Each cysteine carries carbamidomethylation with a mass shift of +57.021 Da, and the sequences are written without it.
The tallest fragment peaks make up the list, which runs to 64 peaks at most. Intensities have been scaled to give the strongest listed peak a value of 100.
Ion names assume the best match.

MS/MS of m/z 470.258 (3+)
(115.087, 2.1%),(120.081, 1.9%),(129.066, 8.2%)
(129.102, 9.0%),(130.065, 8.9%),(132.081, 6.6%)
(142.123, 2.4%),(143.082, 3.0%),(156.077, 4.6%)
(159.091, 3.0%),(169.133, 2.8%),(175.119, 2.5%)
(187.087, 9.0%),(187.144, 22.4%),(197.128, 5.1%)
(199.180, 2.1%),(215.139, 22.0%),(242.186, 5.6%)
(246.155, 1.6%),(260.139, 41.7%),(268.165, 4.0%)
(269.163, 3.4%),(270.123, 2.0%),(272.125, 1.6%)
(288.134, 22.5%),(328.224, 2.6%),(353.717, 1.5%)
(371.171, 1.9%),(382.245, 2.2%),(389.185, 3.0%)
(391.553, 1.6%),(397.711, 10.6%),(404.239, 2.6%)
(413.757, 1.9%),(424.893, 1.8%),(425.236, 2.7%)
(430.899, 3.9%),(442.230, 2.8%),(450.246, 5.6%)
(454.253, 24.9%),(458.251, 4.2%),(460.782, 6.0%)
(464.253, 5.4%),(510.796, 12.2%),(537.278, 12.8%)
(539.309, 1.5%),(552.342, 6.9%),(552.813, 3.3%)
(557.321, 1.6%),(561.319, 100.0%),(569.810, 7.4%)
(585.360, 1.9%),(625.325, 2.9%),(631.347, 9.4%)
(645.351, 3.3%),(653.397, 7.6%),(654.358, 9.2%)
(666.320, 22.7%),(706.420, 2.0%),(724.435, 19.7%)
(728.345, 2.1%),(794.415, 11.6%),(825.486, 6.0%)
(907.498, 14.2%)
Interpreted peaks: y1 +R = 175.119, y2 +A = 246.155, y4 +GF = 450.246, y5 +S = 537.278, y6 +E = 666.320, y7 +K = 794.415, y7++ = 397.711, y8 +L = 907.498, y8++ = 454.253, y9++ +I = 510.796, y10++ +T = 561.319, y11++ +W = 654.358, b2 +TW = 288.134, b3 +T = 389.185, y11-H2O++ = 645.351, b2-H2O = 270.123, b3-H2O = 371.171, a2 = 260.139, prec-H2O+++ = 464.253, internal-TI-CO = 187.144, internal-TI-H2O = 197.128, internal-TI = 215.139, internal-LK = 242.186, internal-TIL = 328.224, immonium F = 120.081, immonium W = 159.091
Peptide call: TWTILKESGFAR
Confidence: secure
Also possible: none close
Theoretical neutral mass: 1407.7510 Da
Intensity explained: 68%
Neutral mass: 1407.752 Da
Residues whose order the peaks leave open: G9-F10

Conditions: Conditions of this sample: run type: standard. Note that fragmentation was by HCD. The peptides are synthetic standards.